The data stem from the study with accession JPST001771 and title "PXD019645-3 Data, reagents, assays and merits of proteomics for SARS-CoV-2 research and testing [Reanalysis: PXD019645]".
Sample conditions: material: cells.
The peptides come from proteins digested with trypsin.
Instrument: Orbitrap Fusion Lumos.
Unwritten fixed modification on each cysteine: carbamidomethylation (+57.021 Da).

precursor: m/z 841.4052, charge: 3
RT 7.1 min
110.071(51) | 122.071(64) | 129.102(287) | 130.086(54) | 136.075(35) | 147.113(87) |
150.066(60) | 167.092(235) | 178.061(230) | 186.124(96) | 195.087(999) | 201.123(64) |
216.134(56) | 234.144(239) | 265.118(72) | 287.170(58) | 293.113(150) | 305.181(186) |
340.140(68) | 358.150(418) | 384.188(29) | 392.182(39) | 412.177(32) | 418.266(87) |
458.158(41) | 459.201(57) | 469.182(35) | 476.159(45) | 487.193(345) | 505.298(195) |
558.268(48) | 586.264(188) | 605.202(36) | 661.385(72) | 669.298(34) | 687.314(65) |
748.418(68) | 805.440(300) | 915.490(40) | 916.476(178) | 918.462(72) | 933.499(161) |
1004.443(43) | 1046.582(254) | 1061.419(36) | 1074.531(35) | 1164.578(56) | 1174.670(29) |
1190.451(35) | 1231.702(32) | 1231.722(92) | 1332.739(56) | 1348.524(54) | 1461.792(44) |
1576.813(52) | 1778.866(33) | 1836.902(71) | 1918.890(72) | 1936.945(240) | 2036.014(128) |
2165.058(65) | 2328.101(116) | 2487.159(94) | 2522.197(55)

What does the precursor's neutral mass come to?
Subtract 1.00728 from the m/z and multiply the result by 3: 2521.194 Da.

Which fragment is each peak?
y1 +K 147.11 | y2 +S 234.14 | y3 +A 305.18 | y4 +L 418.27 | y5 +S 505.30 | y7 +GV 661.39 | y8 +S 748.42 | y9 +G 805.44 | y10 +Q 933.50 | y11 +L 1046.58 | y12 +K 1174.67 | y13 +G 1231.70 | y14 +T 1332.74 | y15 +E 1461.79 | y16 +D 1576.81 | y18 +SD 1778.87 | y19++ +G 918.46 | y20 +T 1936.95 | y21 +V 2036.01 | y22 +E 2165.06 | y23 +Y 2328.10 | y23++ 1164.58 | b2 +GH 195.09 | b3 +Y 358.15 | b4 +E 487.19 | b5 +V 586.26 | b6 +T 687.31 | b10 1061.42 | b11 +E 1190.45 | b13 +TG 1348.52 | y1-H2O 129.10 | y1-NH3 130.09 | y2-H2O 216.13 | y3-H2O 287.17 | y4-NH3++ 201.12 | y10-H2O 915.49 | y10-NH3 916.48 | y22-NH3++ 1074.53 | b3-H2O 340.14 | b4-H2O 469.18 | b6-H2O 669.30 | a2 167.09 | a4 459.20 | a5 558.27 | precursor 2522.20 | GK internal 186.12 | YE-CO internal 265.12 | YE internal 293.11 | YEV internal 392.18 | imm(H) 110.07 | imm(Y) 136.08

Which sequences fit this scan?
1) GHYEVTGSDDETGKLQGSGVSLASK	almost certain, 99%